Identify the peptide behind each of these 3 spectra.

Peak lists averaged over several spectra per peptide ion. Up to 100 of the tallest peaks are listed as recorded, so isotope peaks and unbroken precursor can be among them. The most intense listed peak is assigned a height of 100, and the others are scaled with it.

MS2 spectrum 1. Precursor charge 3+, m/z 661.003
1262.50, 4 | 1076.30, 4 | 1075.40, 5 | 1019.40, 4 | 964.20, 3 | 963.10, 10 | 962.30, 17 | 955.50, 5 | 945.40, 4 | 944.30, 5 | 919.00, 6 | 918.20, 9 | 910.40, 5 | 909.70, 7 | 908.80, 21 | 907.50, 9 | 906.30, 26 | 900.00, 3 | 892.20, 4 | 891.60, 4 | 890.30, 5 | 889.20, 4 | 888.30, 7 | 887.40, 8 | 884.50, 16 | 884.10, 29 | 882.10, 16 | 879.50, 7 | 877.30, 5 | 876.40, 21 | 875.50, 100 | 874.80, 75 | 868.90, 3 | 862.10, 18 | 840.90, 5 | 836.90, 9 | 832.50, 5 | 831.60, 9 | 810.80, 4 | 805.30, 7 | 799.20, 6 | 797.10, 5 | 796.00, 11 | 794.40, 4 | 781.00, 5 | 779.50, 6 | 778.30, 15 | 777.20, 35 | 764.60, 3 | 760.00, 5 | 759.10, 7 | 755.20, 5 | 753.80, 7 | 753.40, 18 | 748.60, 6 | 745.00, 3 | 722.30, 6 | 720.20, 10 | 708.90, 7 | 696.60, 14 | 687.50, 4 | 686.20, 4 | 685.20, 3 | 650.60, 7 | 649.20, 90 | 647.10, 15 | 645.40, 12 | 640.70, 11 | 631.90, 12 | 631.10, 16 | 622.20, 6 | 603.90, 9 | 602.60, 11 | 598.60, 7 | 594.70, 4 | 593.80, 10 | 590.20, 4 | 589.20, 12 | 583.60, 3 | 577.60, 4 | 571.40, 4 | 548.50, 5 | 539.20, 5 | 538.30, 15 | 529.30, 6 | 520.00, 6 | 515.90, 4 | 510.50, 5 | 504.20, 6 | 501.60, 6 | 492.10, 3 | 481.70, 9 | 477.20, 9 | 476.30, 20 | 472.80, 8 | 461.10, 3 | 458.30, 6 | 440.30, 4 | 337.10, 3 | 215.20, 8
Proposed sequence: TLSAFEQNALEGMLDTLK
P(correct): 99%
Competing matches: none found
Theoretical neutral mass: 1979.9874 Da; Protein match: Malate dehydrogenase (mdh, P61889); Residues: 283-300
Peak assignments:
- b9-18^2, 472.80
- b9^2, 481.70
- b10^2, 538.30
- y5, 589.20
- y5 isotope, 590.20
- b11-18^2 or y11-18^2, 593.80
- y11^2 or b11^2, 602.60
- b12^2 or b6-18, 631.10
- b6, 649.20
- b13^2, 696.60
- y6, 720.20
- b14^2, 753.40
- b7 or y7, 777.20
- y14-18^2, 796.00
- b15^2, 810.80
- y16-18^2, 874.80
- y16^2, 884.10
- y8, 906.30
- b17-18^2, 908.80
- b17^2, 918.20
- b9-18, 944.30
- b9, 962.30
- y9, 1019.40
- b10, 1075.40
- b10 isotope, 1076.30

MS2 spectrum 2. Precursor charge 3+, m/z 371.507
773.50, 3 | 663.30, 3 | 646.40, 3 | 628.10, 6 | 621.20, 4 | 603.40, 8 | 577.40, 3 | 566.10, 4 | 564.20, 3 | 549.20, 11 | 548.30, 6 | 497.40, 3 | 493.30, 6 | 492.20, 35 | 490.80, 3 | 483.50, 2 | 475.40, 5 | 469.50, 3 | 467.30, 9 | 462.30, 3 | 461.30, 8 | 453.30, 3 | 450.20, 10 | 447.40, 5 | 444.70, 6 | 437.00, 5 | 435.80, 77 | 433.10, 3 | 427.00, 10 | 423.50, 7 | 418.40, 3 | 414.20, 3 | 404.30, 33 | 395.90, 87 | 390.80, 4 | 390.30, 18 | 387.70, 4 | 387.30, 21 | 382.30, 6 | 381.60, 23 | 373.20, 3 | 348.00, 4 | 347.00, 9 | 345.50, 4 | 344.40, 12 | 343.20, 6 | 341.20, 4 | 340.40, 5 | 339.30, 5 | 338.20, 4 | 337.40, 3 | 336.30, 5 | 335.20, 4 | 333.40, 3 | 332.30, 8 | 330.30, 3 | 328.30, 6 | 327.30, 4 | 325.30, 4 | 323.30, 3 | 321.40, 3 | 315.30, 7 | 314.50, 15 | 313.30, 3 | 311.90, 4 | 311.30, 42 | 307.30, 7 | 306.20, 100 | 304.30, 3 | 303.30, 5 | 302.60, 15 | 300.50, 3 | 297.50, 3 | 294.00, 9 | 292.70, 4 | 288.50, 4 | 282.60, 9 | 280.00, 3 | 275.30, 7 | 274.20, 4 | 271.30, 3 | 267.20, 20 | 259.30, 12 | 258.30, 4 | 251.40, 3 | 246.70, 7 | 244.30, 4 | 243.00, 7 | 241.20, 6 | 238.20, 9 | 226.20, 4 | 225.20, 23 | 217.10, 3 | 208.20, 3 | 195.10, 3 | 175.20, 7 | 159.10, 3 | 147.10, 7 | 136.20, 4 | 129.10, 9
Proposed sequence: SHPQNGWMR
P(correct): 99%
Competing matches: none found
Theoretical neutral mass: 1111.4981 Da; Protein match: PKHD-type hydroxylase YbiX (ybiX, P75779); Residues: 103-111
Peak assignments:
- immonium W, 159.10
- y1, 175.20
- b2, 225.20
- b5^2, 282.60
- b6-17^2 or b6-18^2, 302.60
- y2, 306.20
- b6^2, 311.30
- y5^2, 332.30
- y6^2 or b7-17^2, 395.90
- b7^2, 404.30
- b4, 450.20
- y3, 492.20
- y3 isotope, 493.30
- y4, 549.20
- b5, 564.20
- b6, 621.20
- y5, 663.30

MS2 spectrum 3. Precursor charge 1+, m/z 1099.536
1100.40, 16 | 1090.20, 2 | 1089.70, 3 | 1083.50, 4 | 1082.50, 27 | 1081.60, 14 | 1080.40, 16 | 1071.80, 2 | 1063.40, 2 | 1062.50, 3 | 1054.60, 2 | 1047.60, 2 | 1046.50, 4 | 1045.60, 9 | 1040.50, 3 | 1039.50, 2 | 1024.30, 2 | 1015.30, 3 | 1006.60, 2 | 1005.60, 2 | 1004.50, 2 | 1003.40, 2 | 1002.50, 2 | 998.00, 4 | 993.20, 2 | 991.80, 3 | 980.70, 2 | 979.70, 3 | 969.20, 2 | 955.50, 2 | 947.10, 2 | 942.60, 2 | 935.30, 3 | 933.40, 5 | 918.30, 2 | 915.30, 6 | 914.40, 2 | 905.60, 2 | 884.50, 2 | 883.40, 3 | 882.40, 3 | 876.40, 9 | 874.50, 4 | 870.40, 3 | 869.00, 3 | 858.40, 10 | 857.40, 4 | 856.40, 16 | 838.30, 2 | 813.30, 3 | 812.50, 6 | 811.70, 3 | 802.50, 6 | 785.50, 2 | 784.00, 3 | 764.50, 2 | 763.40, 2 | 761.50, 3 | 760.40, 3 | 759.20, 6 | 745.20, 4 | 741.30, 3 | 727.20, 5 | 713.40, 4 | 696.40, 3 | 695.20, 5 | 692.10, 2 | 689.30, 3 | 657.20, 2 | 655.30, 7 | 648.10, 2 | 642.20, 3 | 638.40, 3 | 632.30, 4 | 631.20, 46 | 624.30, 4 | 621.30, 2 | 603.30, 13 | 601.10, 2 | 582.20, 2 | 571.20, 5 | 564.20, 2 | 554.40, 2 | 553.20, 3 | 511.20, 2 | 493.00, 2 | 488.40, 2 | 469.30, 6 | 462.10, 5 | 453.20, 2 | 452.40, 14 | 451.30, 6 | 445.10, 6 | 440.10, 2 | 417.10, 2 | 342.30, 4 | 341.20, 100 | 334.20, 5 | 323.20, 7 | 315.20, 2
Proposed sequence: Q(pyro)WFWQPPK
P(correct): 99%
Competing matches: none found
Theoretical neutral mass: 1098.5287 Da; Protein match: Oligopeptide transport ATP-binding protein OppF (oppF, P77737); Residues: 28-35
Peak assignments:
- y3, 341.20
- a4, 603.30
- b4, 631.20
- b4 isotope, 632.30
- b6, 856.40
- b6 isotope, 857.40
- parent-17, 1082.50

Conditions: The sample originates from Escherichia coli. The method of fragmentation was CID. Low-resolution MS/MS; allow 0.5 m/z on fragment masses.